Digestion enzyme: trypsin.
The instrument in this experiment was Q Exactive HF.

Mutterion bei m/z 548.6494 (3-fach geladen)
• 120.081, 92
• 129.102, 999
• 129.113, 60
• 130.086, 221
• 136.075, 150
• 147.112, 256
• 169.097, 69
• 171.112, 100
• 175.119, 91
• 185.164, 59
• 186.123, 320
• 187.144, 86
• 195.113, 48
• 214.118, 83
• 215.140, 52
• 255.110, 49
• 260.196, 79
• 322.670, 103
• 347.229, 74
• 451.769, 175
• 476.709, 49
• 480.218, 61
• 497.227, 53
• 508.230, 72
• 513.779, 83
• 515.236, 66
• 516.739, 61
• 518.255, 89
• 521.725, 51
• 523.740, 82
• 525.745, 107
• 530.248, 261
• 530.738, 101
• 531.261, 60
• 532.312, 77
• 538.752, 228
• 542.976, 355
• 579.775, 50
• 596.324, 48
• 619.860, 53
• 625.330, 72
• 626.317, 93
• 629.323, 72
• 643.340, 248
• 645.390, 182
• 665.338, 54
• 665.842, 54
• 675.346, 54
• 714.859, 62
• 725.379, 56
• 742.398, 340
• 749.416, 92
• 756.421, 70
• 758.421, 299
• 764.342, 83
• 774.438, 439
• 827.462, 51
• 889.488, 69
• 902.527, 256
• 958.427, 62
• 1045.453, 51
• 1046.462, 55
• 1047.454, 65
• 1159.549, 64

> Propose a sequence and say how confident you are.
KGQSELVKEINASLK - firm

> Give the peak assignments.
{"147.112": "y1", "260.196": "y2", "347.229": "y3", "532.312": "y5", "645.390": "y6", "774.438": "y7", "902.527": "y8", "451.769": "y8(2+)", "758.421": "y14(2+)", "186.123": "b2", "530.248": "b5", "643.340": "b6", "742.398": "b7", "749.416": "b14(2+)", "129.102": "y1-H2O", "130.086": "y1-NH3", "756.421": "y7-H2O", "169.097": "b2-NH3", "625.330": "b6-H2O", "626.317": "b6-NH3", "725.379": "b7-NH3", "542.976": "precursor-NH3(3+)"}

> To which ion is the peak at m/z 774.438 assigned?
m/z 774.438 is due to y7, that is, the last 7 residues (EINASLK), charge 1+.